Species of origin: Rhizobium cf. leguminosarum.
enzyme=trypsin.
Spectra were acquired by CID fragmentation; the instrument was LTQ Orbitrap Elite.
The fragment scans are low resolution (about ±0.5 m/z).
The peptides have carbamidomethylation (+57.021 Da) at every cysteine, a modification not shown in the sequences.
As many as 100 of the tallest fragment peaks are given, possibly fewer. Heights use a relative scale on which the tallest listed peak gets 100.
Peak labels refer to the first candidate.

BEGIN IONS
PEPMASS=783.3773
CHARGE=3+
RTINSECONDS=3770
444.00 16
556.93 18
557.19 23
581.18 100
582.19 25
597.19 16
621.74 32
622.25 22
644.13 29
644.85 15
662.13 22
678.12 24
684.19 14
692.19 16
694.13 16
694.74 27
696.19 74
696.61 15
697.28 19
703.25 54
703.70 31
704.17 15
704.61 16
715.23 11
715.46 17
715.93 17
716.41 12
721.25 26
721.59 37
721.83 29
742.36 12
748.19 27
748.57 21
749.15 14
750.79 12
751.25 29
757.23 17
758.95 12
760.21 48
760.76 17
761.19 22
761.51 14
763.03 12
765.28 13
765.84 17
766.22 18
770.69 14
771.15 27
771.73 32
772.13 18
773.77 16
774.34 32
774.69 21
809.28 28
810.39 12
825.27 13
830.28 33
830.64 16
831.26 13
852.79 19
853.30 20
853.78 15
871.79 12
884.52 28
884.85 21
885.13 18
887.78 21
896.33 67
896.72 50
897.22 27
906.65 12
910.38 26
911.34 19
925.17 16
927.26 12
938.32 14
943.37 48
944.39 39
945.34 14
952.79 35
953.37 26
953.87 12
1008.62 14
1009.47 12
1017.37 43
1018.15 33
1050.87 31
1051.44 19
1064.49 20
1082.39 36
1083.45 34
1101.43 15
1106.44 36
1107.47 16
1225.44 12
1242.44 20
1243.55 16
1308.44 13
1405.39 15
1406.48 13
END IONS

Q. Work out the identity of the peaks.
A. 444.00: b4 | 557.19: b5 | 581.18: y5 | 582.19: y5 M+1 | 621.74: y11++ | 644.13: b6 | 662.13: b11++ | 696.19: y6 | 703.25: y12++ | 721.59: y18+++ | 760.21: y13++ | 809.28: y7 | 810.39: y7 M+1 | 830.28: b7 | 852.79: y14++ | 884.52: b15++ | 896.33: y15++ | 910.38: y8 | 911.34: y8 M+1 | 943.37: b8 | 952.79: y16++ | 1017.37: y17++ | 1050.87: b18++ | 1082.39: y10 | 1101.43: b19++ | 1106.44: b9 | 1107.47: b9 M+1 | 1242.44: y11 | 1243.55: y11 M+1

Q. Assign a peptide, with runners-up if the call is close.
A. ADKEISWIYCGDTIDPVHTK [99%]

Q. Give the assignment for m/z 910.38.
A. The ion y8 accounts for m/z 910.38: the last 8 residues (TIDPVHTK), charge 1+.

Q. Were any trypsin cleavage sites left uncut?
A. Missed after K3; count 1.

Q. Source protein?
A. Bacterial extracellular solute-binding family protein (DLJ82_7010, A0A2Z4YUA2, Rhizobium leguminosarum), residues 28 to 47 (not unique: other genes encoding it, 18).

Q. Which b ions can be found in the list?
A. b4, b5, b6, b7, b8, b9, b11, b15, b18 and b19.